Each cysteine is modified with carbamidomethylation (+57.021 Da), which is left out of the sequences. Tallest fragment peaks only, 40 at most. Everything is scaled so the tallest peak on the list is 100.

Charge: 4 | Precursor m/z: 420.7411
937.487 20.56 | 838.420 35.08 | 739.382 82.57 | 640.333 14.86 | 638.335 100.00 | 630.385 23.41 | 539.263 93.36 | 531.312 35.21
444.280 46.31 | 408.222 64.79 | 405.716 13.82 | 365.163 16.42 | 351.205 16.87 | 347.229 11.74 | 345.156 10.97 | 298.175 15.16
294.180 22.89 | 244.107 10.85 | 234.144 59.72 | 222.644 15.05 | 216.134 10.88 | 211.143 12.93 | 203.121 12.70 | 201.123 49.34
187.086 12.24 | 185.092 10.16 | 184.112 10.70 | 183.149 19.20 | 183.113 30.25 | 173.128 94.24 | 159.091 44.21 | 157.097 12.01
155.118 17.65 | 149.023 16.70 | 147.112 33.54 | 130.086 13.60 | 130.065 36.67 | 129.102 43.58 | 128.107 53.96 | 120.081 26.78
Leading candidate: KHEVTGWVLVSPLSK, probability 99%
Modifications: none | Formula: C78H126N20O21 | Calculated monoisotopic mass: 1678.9406 Da | Precursor error: -3.2 ppm | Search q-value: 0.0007 | Protein match: Insulin-like growth factor-binding protein 7 (IGFBP7, Q16270) | Species: Homo sapiens | Neutral mass: 1678.935 Da | Cleavage: one end was not made by the enzyme
Ions assigned: 147.112: y1; 234.144: y2; 347.229: y3; 444.280: y4; 222.644: y4^2+; 531.312: y5; 630.385: y6; 838.420: b7; 937.487: b8; 129.102: y1-H2O; 130.086: y1-NH3; 216.134: y2-H2O; 298.175: internal SPL; 345.156: internal TGW; 159.091: imm. W

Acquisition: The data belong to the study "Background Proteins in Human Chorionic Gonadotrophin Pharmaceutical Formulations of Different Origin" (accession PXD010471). Organism: Homo sapiens. Proteolysis was carried out with trypsin. Note that the data were acquired on Q Exactive with HCD fragmentation.